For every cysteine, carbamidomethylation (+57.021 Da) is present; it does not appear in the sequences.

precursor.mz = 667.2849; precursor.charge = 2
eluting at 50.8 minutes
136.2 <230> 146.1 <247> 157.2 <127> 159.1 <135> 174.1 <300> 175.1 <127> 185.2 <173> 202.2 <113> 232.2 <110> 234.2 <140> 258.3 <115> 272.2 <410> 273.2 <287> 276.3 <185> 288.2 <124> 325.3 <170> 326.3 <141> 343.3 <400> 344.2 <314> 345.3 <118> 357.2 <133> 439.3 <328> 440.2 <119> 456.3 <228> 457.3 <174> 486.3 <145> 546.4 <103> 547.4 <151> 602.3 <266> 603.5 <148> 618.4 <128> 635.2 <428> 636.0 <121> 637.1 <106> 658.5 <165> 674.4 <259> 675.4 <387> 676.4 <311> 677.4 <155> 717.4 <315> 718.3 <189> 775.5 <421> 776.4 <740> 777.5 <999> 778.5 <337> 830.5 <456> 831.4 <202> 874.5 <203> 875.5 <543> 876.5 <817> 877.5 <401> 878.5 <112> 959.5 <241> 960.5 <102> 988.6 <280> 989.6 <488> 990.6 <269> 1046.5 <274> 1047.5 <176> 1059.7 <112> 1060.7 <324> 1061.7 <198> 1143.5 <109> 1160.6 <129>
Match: [+42.0106]-MNSELDYYEK [99%]
Modifications: acetylation on the N-terminus
Molecular formula: C58H84N12O22S
Cleavages seen: 8 of 9
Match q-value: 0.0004
From protein: Sulfotransferase 1E1 (SULT1E1, P49888)
Location: 1-10
Observed mass: 1332.555 Da
Order not shown by the fragments: E9-K10
Fragment annotation:
136.2 <230>(Y immonium) 146.1 <247>(a1) 157.2 <127>(?) 159.1 <135>(?) 174.1 <300>(b1) 175.1 <127>(?) 185.2 <173>(?) 202.2 <113>(?) 232.2 <110>(?) 234.2 <140>(?) 258.3 <115>(?) 272.2 <410>(?) 273.2 <287>(?) 276.3 <185>(y2) 288.2 <124>(b2) 325.3 <170>(?) 326.3 <141>(?) 343.3 <400>(?) 344.2 <314>(?) 345.3 <118>(?) 357.2 <133>(b3-H2O) 439.3 <328>(y3) 440.2 <119>(y3 13C) 456.3 <228>(?) 457.3 <174>(?) 486.3 <145>(b4-H2O) 546.4 <103>(?) 547.4 <151>(?) 602.3 <266>(y4) 603.5 <148>(?) 618.4 <128>(?) 635.2 <428>(?) 636.0 <121>(?) 637.1 <106>(?) 658.5 <165>(p-H2O 2+) 674.4 <259>(?) 675.4 <387>(?) 676.4 <311>(?) 677.4 <155>(?) 717.4 <315>(y5) 718.3 <189>(y5 13C) 775.5 <421>(?) 776.4 <740>(?) 777.5 <999>(?) 778.5 <337>(?) 830.5 <456>(y6) 831.4 <202>(y6 13C) 874.5 <203>(?) 875.5 <543>(?) 876.5 <817>(?) 877.5 <401>(?) 878.5 <112>(?) 959.5 <241>(y7) 960.5 <102>(y7 13C) 988.6 <280>(?) 989.6 <488>(?) 990.6 <269>(?) 1046.5 <274>(y8) 1047.5 <176>(y8 13C) 1059.7 <112>(?) 1060.7 <324>(?) 1061.7 <198>(?) 1143.5 <109>(y9-NH3) 1160.6 <129>(y9)

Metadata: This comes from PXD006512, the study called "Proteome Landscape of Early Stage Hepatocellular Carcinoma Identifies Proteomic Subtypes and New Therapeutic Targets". Origin (species): Homo sapiens. Proteolysis was carried out with trypsin. Which instrument and fragmentation? Orbitrap Fusion and HCD. Fragment m/z values are accurate only to about 0.5.